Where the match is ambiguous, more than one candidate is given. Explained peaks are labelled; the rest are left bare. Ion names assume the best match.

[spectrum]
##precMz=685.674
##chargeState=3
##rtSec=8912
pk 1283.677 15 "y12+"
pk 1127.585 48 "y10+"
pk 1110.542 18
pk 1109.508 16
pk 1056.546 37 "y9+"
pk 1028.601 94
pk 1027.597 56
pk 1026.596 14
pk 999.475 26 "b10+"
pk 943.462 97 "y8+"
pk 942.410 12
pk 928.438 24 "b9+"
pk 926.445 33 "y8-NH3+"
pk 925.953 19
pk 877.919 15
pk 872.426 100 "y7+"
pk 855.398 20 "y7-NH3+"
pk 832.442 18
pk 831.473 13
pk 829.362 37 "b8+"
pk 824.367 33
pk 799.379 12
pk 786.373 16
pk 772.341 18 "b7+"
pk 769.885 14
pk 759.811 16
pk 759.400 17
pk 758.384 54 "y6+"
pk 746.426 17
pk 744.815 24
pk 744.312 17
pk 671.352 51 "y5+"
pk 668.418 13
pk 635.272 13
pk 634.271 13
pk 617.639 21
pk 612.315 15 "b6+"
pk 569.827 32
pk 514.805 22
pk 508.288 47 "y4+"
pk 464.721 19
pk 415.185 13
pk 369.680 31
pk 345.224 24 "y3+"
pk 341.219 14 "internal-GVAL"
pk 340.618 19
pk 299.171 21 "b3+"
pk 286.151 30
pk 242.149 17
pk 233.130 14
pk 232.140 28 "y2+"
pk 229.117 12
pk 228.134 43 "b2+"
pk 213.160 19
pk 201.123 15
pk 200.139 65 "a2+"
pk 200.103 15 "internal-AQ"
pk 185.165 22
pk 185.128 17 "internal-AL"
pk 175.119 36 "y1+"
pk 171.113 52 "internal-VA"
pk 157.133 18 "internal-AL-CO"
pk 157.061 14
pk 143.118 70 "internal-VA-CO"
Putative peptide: (cam)-AVAQGQC(cam)GVALANSYYLGR
Confidence: outside chance, 25%

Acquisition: The sample was digested using trypsin. The spectra come from Q Exactive, and fragmentation was by HCD.